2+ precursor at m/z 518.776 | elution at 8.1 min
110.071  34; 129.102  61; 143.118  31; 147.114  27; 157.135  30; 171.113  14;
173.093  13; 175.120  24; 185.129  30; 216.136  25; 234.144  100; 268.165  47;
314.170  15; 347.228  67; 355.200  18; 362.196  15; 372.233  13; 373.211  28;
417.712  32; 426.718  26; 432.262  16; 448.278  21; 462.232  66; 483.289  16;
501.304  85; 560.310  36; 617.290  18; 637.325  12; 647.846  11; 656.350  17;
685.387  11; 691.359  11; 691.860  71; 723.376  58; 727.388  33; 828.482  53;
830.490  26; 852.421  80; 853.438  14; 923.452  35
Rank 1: LAEYQKER [confident, 99%]
Chemical formula: C45H73N13O15
Explained intensity: 35%
Backbone bonds with an ion: 6 of 7
Protein: Ribosomal RNA small subunit methyltransferase A (rsmA, B2UR67)
Protein positions: 77-84
Peak labels: 157.135 [a2+] | 175.120 [y1+] | 185.129 [b2+] | 314.170 [b3+] | 362.196 [y5++] | 417.712 [y6-H2O++] | 426.718 [y6++] | 432.262 [y3+] | 462.232 [y7++] | 560.310 [y4+] | 723.376 [y5+] | 852.421 [y6+] | 923.452 [y7+]

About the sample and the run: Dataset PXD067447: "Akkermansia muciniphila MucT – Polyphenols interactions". The origin of the sample is Akkermansia muciniphila ATCC BAA-835. Enzyme used for proteolysis: trypsin. Note that the data were acquired on Orbitrap Exploris 480 with HCD fragmentation.